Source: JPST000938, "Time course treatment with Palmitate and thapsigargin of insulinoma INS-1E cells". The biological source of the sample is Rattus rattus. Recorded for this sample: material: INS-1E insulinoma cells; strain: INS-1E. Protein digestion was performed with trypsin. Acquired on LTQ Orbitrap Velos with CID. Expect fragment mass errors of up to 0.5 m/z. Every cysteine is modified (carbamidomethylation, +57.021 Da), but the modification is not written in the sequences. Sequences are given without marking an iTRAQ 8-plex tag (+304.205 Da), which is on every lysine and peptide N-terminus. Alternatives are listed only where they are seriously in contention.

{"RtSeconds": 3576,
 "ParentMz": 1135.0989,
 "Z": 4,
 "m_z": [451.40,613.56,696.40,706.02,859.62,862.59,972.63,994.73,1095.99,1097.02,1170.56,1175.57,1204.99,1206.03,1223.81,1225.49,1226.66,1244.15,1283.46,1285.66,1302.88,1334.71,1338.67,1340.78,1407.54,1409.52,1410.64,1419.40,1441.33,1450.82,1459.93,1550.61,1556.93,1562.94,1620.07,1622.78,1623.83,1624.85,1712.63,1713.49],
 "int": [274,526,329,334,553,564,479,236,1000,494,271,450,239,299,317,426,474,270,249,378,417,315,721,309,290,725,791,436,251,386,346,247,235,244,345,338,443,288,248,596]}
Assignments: y1 451.40, b3 696.40, y24^3+ 972.63, y20^2+ 1204.99, b10 1225.49, y22^2+ 1334.71, b11 1338.67, y23^2+ 1407.54, b12 1409.52, b12 isotope 1410.64, b15 1622.78
Possible identities:
* EDFASGTAAALAGGVTM(ox)VCAM(ox)PNTRPPIIDAPALALAQK (90%)
Modifications: oxidation on M17 and oxidation on M21 | Molecular formula: C183[13C]14H326N52[15N]2O61S3 | Monoisotopic mass: 4536.3640 Da | Matched intensity: 31% | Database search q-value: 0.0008 | Precursor neutral mass: 4536.366 Da | Order not fixed by the main ion series: E1-F3, A4-A10, G13-V15, V18-C19, A20-Q38